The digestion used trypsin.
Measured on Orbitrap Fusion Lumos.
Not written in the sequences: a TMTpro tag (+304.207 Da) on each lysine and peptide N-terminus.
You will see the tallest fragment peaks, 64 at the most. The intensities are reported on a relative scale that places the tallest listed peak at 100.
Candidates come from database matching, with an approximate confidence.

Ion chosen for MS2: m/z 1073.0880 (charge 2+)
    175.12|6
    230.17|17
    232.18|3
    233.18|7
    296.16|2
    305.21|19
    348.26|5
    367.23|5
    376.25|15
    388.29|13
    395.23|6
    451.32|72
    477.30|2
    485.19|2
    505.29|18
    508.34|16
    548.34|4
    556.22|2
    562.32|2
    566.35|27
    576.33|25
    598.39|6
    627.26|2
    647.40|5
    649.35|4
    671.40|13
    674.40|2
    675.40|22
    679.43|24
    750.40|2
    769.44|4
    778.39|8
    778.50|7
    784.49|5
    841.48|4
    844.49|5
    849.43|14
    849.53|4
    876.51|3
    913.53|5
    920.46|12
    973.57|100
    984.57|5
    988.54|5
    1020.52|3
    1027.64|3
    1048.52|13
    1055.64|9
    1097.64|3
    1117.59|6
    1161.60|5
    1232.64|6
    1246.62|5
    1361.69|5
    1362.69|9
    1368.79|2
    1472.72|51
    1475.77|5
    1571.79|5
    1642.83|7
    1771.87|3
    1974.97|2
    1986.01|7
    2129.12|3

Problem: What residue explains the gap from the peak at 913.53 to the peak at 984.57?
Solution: The spacing of 71.04 matches alanine (A), whose residue mass is 71.04.

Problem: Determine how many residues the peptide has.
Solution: The peptide has 15 residues.

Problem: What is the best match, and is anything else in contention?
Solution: AEGSEAAQLAEIYGK
Posterior probability: 99%

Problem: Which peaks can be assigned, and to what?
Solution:
305.21,whole tag
348.26,a1
376.25,b1
451.32,y1
477.30,a2
505.29,b2
508.34,y2
562.32,b3
649.35,b4
671.40,y3
750.40,a5
778.39,b5
784.49,y4
849.43,b6
913.53,y5
920.46,b7
984.57,y6
1020.52,a8
1048.52,b8
1097.64,y7
1161.60,b9
1232.64,b10
1361.69,b11

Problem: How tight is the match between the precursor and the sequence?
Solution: +0.2 ppm, based on a calculated m/z of 1073.0878.

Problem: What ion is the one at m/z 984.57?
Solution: Ion: y6. m/z: 984.57. Corresponds to the last 6 residues (AEIYGK), charge 1+.

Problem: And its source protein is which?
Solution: ATP-binding cassette sub-family F member 3 (Abcf3, Q8K268), residues 280 to 294.